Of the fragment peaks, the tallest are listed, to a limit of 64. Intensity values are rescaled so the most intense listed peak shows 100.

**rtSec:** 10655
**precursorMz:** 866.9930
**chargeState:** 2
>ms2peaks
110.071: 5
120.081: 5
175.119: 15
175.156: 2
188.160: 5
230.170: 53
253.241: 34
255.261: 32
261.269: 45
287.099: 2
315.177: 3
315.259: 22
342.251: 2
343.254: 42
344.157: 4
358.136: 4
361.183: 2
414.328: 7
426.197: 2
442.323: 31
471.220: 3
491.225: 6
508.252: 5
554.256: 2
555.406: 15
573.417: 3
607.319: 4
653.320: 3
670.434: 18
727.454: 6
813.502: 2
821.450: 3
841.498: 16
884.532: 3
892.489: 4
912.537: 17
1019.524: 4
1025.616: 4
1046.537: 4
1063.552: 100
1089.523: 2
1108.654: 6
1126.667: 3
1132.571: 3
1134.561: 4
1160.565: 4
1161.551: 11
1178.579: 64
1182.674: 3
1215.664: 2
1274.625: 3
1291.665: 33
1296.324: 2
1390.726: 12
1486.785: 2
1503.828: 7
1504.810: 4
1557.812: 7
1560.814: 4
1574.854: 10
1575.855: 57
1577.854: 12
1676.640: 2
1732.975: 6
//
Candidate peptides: {"[+229.1629]-LVIN[+0.9840]GNAITVFGER": "99%"}
Modifications: a TMT 6/10/11-plex tag on the N-terminus and deamidation on N4
Chemical formula: C75[13C]4H130N19[15N]O23
Mass error: -0.4 ppm
Explained intensity: 65%
Cleavages seen: 12 of 13
Observed mass: 1731.971 Da
Order not shown by the fragments: G12-E13
Explained peaks:
y1 175.119
y3 361.183
y4 508.252
y5 607.319
y7 821.450
y8 892.489
y10 1063.552
y11 1178.579
y12 1291.665
y13 1390.726
b1 343.254
b2 442.323
b3 555.406
b4 670.434
b5 727.454
b6 841.498
b7 912.537
b8 1025.616
b9 1126.667
y3-NH3 344.157
y4-NH3 491.225
y11-H2O 1160.565
y11-NH3 1161.551
b9-H2O 1108.654
a1 315.259
a2 414.328
a6 813.502
prec 1732.975
int N[+0.9840]GN 287.099
int N[+0.9840]GNA 358.136
imm(F) 120.081
whole tag 230.170

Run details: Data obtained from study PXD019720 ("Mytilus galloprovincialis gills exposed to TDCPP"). Sampled organism(s): Mytilus galloprovincialis. Protein digestion was performed with trypsin. Instrument = LTQ Orbitrap Elite.